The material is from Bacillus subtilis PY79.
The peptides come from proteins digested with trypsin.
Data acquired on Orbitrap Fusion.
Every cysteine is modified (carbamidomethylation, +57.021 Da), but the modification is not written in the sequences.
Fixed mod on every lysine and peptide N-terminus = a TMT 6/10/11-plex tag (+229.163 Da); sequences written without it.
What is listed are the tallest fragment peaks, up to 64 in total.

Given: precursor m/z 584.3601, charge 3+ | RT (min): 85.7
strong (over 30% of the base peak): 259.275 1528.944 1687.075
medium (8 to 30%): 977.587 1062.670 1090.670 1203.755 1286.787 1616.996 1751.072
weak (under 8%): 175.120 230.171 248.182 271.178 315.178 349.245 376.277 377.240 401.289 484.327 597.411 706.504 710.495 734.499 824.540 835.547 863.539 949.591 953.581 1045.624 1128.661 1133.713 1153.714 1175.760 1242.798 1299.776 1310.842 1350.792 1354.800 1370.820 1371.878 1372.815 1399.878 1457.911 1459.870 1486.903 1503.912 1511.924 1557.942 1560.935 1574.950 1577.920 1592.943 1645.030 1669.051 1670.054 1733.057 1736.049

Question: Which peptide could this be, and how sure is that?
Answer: FKENLLM(ox)LIR [0.99]

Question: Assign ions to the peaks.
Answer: 1286.787 -> b7-64 | 1203.755 -> b6 | 1090.670 -> b5 | 977.587 -> b4 | 1062.670 -> a5 | 1751.072 -> precursor | 175.120 -> y1 | 230.171 -> cleaved tag | 1175.760 -> a6 | 1399.878 -> b8-64 | 1350.792 -> b7 | 949.591 -> a4 | 863.539 -> b3 | 1310.842 -> y9-64 | 824.540 -> y7-64 | 597.411 -> y5-64 | 953.581 -> y8-64 | 484.327 -> y4-64 | 835.547 -> a3 | 271.178 -> y2-17 | 734.499 -> b2 | 710.495 -> y6-64 | 706.504 -> a2 | 349.245 -> a1 | 401.289 -> y3 | 377.240 -> b1

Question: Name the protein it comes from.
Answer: Surfactin synthase subunit 2 (srfAB, Q04747), residues 3537 to 3546.

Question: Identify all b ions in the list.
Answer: b1, b2, b3, b4, b5, b6 and b7.